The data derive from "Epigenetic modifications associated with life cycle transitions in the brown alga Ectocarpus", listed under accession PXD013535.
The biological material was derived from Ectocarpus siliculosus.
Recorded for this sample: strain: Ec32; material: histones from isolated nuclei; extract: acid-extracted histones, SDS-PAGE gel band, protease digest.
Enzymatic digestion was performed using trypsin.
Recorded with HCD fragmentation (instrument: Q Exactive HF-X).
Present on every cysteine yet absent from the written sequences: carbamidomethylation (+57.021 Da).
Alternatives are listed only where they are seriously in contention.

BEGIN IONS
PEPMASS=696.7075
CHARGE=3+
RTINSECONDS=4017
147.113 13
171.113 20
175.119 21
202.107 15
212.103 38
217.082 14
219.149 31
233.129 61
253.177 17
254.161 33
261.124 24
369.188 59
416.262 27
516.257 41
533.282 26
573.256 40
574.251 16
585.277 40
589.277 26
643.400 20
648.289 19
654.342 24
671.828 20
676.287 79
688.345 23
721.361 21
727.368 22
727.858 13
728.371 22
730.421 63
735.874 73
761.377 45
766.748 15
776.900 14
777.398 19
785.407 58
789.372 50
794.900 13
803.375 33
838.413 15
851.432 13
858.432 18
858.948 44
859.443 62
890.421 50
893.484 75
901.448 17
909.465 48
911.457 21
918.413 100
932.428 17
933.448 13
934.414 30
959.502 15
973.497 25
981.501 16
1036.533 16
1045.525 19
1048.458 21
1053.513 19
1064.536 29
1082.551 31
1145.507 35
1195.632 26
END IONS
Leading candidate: AVEIRPEDATLYSNLAAVR
Est. probability: 0.90
Modifications: none
Molecular formula: C91H150N26O30
Bonds covered: 7 of 18
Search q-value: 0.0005
Organism: Ectocarpus siliculosus
Residues the ladder does not order: A1-V2, E3-A9, S13-L15, A16-V18
Fragment matches: b2+ at 171.113, y1+ at 175.119, y4+ at 416.262, y7+ at 730.421, y8+ at 893.484, y17++ at 959.502, b9+ at 981.501, b10-H2O+ at 1064.536, b10+ at 1082.551, b11+ at 1195.632